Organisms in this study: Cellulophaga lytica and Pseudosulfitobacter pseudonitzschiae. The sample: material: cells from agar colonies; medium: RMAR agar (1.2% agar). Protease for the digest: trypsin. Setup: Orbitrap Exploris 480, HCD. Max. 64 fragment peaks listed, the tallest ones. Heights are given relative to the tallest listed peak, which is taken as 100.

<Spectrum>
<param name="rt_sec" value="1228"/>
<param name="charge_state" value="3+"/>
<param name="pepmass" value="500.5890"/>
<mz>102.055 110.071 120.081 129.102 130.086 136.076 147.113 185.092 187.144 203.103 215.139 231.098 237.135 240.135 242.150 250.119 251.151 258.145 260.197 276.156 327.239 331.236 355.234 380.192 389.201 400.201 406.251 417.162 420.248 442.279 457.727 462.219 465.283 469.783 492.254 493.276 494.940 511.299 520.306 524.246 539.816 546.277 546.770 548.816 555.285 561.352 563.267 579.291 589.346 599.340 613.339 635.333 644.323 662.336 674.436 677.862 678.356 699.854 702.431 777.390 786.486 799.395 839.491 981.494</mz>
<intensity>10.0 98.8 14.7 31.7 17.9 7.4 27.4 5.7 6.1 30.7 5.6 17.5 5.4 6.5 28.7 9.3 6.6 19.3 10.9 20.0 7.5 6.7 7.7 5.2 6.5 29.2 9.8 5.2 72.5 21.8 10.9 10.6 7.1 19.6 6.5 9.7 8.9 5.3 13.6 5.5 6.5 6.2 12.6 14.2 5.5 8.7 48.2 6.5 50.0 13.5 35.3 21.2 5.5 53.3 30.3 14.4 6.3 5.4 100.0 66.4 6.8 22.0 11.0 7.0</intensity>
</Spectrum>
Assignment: TELELHPTSPGYR
Estimated confidence: very high, 99%
Modified residues: none | Formula: C66H102N18O22 | Precursor error: +2.4 ppm | Share of listed intensity explained: 25% | Backbone bonds with an ion: 6 of 12 | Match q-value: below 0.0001 | Residues the ladder does not order: L3-L5, P7-T8, P10-R13
Peak identities: 102.055 = imm(E) | 110.071 = imm(H) | 136.076 = imm(Y) | 203.103 = a2 | 231.098 = b2 | 380.192 = y7-18(2+) | 389.201 = y7(2+) | 457.727 = y8(2+) | 492.254 = y4 | 493.276 = int(LELH) | 579.291 = y5 | 635.333 = y11(2+) | 699.854 = y12(2+) | 777.390 = y7
Looks chimeric with: RSVVFLHVTGEEK [z=3] - 147.113 = y1 | 276.156 = y2 | 442.279 = b4 | 462.219 = y4 | 563.267 = y5 | 589.346 = b5 | 662.336 = y6 | 702.431 = b6 | 799.395 = y7 | 839.491 = b7